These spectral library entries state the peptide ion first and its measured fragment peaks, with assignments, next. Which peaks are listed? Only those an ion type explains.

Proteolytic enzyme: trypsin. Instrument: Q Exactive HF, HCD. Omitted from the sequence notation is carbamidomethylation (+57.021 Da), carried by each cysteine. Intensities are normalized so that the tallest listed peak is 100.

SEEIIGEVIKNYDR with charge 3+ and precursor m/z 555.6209
136.076	14	immonium Y
175.119	33	y1
185.165	100	int VI-CO
189.087	97	a2
213.160	72	int VI
215.139	25	int EI-CO
217.082	82	b2
243.134	21	int EI
300.155	8	int IGE
346.123	39	b3
547.286	51	y9++
567.250	18	y4
603.826	56	y10++
660.371	28	y11++
695.347	20	y5
715.883	16	y12-H2O++
724.892	48	y12++
808.433	26	y6
907.496	14	y7
1093.567	31	y9
How sure: 99%

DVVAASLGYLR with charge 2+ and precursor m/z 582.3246
136.076	10	immonium Y
143.118	7	int VA-CO
171.113	24	int VA
175.118	8	y1
187.108	100	a2
201.124	9	int SL
215.102	97	b2
314.169	51	b3
385.209	24	b4
456.246	6	b5
508.290	41	y4
621.372	21	y5
708.404	51	y6
779.443	66	y7
850.478	93	y8
949.551	36	y9
How sure: 99%

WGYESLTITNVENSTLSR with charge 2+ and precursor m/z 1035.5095
159.091	14	immonium W
175.119	13	y1
244.107	15	b2
407.168	14	b3
536.213	17	b4
677.357	22	y6
806.398	15	y7
1019.518	24	y9
1120.563	100	y10
1233.643	51	y11
1334.692	92	y12
1534.791	22	y14
How sure: 99%

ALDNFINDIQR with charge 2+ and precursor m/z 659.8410
120.081	12	immonium F
157.134	79	a2
175.119	16	y1
185.129	33	b2
229.119	4	int LD
230.077	21	int DN
233.165	9	int FI-CO
234.124	4	int NF-CO
261.159	4	int FI
262.118	4	int NF
300.156	18	b3
303.177	16	y2
343.160	4	int LDN
375.203	14	int NFI
377.146	17	int DNF
397.172	11	b4-NH3
414.197	7	b4
416.261	27	y3
490.232	4	int LDNF
531.290	16	y4
533.271	8	a5
544.239	14	b5-NH3
561.265	18	b5
628.305	4	y5-NH3
645.331	95	y5
758.416	100	y6
905.482	35	y7
1019.526	31	y8
1117.518	13	y9-NH3
1134.557	51	y9
How sure: 99%